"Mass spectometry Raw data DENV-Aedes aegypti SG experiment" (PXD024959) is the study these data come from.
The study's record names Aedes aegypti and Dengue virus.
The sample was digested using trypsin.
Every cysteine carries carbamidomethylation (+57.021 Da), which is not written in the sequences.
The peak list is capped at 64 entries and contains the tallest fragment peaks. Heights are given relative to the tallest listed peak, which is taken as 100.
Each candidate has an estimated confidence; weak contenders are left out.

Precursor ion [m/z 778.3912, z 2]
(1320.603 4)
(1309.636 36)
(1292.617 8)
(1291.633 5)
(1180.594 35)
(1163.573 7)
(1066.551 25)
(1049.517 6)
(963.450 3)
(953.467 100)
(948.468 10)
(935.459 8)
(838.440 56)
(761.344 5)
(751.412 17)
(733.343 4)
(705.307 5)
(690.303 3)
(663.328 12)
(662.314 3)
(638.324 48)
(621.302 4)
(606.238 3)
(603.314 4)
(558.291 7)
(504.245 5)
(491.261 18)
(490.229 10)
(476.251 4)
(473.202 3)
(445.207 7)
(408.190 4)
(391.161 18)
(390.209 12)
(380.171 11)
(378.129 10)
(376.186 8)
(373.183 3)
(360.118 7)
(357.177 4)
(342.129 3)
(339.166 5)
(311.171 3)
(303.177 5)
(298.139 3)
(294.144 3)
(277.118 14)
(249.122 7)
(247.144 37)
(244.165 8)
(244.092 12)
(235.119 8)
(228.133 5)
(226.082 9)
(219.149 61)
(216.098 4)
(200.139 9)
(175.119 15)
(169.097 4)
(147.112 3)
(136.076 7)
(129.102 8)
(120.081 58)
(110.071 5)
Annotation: {"175.119": "y1+", "303.177": "y2+", "390.209": "y3+", "491.261": "y4+", "638.324": "y5+", "751.412": "y6+", "838.440": "y7+", "953.467": "y8+", "1066.551": "y9+", "1180.594": "y10+", "1309.636": "y11+", "247.144": "b2+", "376.186": "b3+", "490.229": "b4+", "603.314": "b5+", "373.183": "y3-NH3+", "621.302": "y5-NH3+", "935.459": "y8-H2O+", "1049.517": "y9-NH3+", "1163.573": "y10-NH3+", "1291.633": "y11-H2O+", "1292.617": "y11-NH3+", "473.202": "b4-NH3+", "219.149": "a2+", "200.139": "internal NI-CO", "216.098": "internal SQ", "226.082": "internal EN-H2O", "228.133": "internal NI", "244.092": "internal EN", "249.122": "internal FT", "277.118": "internal FE", "339.166": "internal ENI-H2O", "357.177": "internal ENI", "391.161": "internal FEN", "504.245": "internal FENI", "120.081": "F immonium"}
Putative IDs:
1) VFENIDSIFTSQR 0.99
Modified residues: none
Error: +0.0 ppm
Explained intensity: 81%
Cleavages seen: 11 of 12
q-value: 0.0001
Source protein: Adenylate kinase (Adk2, Q1HQK0)
Species: Aedes aegypti
Order not shown by the fragments: V1-F2